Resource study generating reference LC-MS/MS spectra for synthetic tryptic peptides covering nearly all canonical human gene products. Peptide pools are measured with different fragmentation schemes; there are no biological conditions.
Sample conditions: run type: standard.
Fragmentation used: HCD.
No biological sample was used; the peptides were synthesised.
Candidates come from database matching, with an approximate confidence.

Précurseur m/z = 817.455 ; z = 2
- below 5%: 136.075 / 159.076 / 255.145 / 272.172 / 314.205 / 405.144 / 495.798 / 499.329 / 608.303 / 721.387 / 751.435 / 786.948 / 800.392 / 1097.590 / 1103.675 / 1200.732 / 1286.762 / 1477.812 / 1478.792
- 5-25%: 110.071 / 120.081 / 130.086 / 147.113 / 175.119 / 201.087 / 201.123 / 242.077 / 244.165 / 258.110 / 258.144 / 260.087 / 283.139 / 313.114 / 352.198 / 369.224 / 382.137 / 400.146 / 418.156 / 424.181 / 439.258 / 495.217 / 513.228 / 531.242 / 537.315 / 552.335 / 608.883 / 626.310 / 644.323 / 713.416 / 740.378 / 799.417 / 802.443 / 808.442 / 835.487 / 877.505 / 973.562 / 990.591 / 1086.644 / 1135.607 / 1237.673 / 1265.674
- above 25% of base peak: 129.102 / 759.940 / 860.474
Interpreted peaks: internal SA at 159.076 | y1 at 175.119 | internal SL at 201.123 | b3-H2O at 242.077 | y2-NH3 at 255.145 | b3 at 260.087 | y2 at 272.172 | b4-H2O at 313.114 | y3-NH3 at 352.198 | y3 at 369.224 | b5-H2O at 400.146 | b5 at 418.156 | y8 2+ at 439.258 | y9 2+ at 495.798 | b6-H2O at 513.228 | b6 at 531.242 | y5 at 537.315 | y10 2+ at 552.335 | y11 2+ at 608.883 | b7-H2O at 626.310 | b7 at 644.323 | b15-H2O 2+ at 721.387 | y15-NH3 2+ at 751.435 | y15 2+ at 759.940 | precursor-H2O 2+ at 808.442 | y8-NH3 at 860.474 | y8 at 877.505 | y9-NH3 at 973.562 | y9 at 990.591 | y10-NH3 at 1086.644 | b11 at 1097.590 | y10 at 1103.675 | b13 at 1265.674 | y12-NH3 at 1286.762
Leading candidate: DGSASLLLPSRPAPPR 99%
Molecular formula: C71H120N22O22
Precursor neutral mass: 1632.895 Da
Order taken from the database: G2-S3, A4-S5, P9-R11, P12-A13